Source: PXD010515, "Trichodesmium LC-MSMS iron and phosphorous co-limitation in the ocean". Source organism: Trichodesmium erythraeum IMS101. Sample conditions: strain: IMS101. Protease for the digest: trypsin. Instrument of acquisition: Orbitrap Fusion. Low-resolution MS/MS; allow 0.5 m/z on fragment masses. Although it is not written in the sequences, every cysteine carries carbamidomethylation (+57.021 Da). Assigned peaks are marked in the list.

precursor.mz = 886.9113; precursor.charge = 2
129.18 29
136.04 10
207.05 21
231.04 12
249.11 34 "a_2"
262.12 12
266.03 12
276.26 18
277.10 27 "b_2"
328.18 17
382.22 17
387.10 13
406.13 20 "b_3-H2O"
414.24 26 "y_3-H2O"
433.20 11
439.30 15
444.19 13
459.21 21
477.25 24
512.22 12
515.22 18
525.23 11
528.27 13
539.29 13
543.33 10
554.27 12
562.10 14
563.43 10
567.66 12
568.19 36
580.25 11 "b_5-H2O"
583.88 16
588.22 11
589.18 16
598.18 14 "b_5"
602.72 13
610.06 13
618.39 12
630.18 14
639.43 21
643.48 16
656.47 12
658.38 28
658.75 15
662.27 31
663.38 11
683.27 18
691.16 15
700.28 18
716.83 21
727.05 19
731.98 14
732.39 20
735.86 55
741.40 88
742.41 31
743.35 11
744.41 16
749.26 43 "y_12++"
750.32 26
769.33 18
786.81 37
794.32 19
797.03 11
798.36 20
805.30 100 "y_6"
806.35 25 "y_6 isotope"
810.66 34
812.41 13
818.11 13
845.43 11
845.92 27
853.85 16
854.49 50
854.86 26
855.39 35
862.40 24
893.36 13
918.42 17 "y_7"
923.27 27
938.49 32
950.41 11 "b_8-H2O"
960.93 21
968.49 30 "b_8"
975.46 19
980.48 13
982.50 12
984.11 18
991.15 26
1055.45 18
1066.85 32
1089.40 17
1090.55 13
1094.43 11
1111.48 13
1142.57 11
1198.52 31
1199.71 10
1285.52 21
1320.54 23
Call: EFFSSEKLPEM[Oxidation]QER
P(correct): 0.90
PTMs: oxidation on M11; Formula: C77H117N19O27S; Theoretical neutral mass: 1771.8087 Da; Error: -0.4 ppm; Explained intensity: 17%; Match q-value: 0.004; Protein match: Trigger factor (tig, Q118P4); Taxon: Trichodesmium erythraeum; Precursor neutral mass: 1771.808 Da; Order taken from the database: E1-F2, F3-S5, E6-K7, P9-R14